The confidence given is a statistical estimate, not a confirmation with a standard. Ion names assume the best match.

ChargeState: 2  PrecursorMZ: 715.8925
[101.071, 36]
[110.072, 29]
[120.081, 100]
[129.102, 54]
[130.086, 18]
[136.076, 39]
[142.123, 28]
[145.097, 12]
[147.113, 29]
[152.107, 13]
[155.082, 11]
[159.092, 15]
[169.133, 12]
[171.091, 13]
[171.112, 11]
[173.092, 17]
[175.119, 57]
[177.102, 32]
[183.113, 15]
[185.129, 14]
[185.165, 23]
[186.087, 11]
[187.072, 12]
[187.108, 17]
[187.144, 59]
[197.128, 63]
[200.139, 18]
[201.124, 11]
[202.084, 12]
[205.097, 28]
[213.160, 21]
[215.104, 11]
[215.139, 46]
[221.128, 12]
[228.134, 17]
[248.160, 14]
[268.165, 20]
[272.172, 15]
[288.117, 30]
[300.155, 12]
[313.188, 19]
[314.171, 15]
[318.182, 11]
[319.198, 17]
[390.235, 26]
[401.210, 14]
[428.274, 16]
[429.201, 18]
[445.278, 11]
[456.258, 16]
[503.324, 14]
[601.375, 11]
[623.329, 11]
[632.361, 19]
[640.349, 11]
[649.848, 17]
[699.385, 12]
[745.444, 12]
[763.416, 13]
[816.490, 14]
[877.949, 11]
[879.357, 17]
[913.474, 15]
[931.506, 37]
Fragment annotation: no ion series assigned
Top candidate: no peptide assigned

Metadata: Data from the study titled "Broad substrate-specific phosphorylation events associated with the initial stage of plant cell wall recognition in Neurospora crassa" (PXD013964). Biological source: Neurospora crassa. Digestion enzyme: trypsin. MS used: Q Exactive.